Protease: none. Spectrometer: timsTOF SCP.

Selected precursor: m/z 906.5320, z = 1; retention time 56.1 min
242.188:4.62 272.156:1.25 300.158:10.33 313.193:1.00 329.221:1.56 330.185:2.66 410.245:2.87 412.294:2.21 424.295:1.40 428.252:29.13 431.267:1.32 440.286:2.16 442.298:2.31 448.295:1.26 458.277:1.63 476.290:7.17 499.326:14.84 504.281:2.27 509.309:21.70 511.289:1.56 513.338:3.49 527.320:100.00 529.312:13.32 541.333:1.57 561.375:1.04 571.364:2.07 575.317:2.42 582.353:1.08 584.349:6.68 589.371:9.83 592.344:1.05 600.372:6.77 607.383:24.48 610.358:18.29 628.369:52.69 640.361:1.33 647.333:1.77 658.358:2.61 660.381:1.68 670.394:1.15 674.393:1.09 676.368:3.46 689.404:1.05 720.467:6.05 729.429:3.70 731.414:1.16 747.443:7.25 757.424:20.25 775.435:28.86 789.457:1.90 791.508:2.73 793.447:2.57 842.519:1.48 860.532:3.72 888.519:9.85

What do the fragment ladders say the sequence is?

Precursor m/z = 906.5320, charge = 1+, neutral mass = 905.525 Da.

Starting from water plus a proton (19.018), the y series reads from the C-terminus:
y? 607.383: +588.365 = an open gap
y? 720.467: +113.084 = L/I
y? 791.508: +71.041 = A
Subtracting the last y ion from MH+: 115.02 = D

b series, read from the N-terminus, starting from a proton (1.007):
b? 300.158: +299.151 = a gap, perhaps L/I + W
b? 428.252: +128.094 = K
b? 527.320: +99.068 = V
b? 628.369: +101.049 = T
b? 775.435: +147.066 = F
Step from the final b ion to the whole peptide (MH+ - H2O): 113.09 = L/I

We match the spectrum to DALKVTFL, calculated mass 905.522 Da. These steps cannot tell L from I.

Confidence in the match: 0.99
Fragment ions: 527.320 (b5+), 628.369 (b6+), 428.252 (b4+), 775.435 (b7+), 607.383 (y5+), 509.309 (b5-H2O+), 757.424 (b7-H2O+), 610.358 (b6-H2O+), 499.326 (a5+), 300.158 (b3+), 888.519 (parent-H2O+), 589.371 (y5-H2O+), 747.443 (a7+), 476.290 (internal KVTF), 600.372 (a6+), 720.467 (y6+), 242.188 (internal LK), 410.245 (b4-H2O+), 791.508 (y7+), 442.298 (internal LKVT), 412.294 (internal ALKV), 329.221 (internal KVT)